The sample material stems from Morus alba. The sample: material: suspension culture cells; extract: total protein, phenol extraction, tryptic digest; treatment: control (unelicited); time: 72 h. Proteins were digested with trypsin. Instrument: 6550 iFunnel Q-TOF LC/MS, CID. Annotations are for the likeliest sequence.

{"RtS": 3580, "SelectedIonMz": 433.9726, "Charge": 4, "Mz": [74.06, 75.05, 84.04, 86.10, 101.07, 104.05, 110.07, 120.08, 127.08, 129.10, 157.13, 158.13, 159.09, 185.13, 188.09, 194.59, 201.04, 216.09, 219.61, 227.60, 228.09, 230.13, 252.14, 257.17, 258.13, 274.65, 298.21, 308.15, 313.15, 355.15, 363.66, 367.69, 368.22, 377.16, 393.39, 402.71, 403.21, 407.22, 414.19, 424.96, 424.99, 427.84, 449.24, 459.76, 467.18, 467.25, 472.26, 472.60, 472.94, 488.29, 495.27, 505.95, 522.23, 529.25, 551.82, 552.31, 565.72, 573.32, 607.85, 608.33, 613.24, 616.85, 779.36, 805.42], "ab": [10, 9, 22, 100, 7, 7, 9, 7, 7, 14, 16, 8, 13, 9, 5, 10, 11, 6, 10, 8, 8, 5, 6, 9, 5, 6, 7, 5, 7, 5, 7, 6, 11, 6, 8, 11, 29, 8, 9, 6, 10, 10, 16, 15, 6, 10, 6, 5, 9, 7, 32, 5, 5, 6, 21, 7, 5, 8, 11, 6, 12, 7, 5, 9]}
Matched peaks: [(74.06, "Imm-T"), (86.10, "Imm-L/I"), (159.09, "Imm-W"), (230.13, "internal-AW-CO"), (258.13, "internal-AW"), (274.65, "y4²⁺"), (298.21, "internal-LAL"), (313.15, "internal-PSQ"), (367.69, "y5²⁺"), (368.22, "y9³⁺"), (403.21, "y6²⁺"), (449.24, "y3"), (459.76, "y7²⁺"), (472.26, "y12³⁺"), (495.27, "y8²⁺"), (505.95, "y13³⁺"), (551.82, "y9²⁺"), (613.24, "b6-H2O"), (805.42, "y6")]
Putative peptide: GC[Carbamidomethyl]TPSQLALAWVHHR (prob. 0.99)
Mods: carbamidomethylation on C2
Matched intensity: 46%
Bond coverage: 9 of 14
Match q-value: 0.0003
Residues whose order the peaks leave open: G1-C2, P4-Q6, H13-R15